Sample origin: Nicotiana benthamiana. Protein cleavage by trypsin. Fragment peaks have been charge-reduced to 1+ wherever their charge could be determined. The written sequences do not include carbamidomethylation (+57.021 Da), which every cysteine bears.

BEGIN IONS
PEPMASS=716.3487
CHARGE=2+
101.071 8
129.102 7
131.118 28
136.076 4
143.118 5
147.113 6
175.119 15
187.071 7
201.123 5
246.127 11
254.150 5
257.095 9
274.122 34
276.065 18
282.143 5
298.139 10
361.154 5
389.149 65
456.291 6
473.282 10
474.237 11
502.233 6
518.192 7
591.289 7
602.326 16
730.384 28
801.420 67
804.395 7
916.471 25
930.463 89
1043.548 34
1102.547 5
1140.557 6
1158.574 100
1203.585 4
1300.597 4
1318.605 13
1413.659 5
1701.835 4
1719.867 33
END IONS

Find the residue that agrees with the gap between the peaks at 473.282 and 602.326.
Observed difference: 129.044. Matching residue: glutamate (E). Residue mass: 129.043.

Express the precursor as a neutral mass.
1430.683 Da, from (m/z − 1.00728) × 2.

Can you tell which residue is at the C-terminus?
R (arginine).

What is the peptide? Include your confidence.
LCDIEAQENALR
Reliability: high

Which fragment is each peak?
  1158.574 y10
  930.463 y8
  801.420 y7
  389.149 b3
  274.122 b2
  1043.548 y9
  730.384 y6
  276.065 int CD
  602.326 y5
  175.119 y1
  1318.605 y11
  246.127 a2
  474.237 a4
  473.282 y4
  101.071 Imm-Q
  518.192 int CDIE
  502.233 b4
  1140.557 y10-H2O
  361.154 a3
  1300.597 y11-H2O

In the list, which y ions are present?
y1, y4, y5, y6, y7, y8, y9, y10 and y11.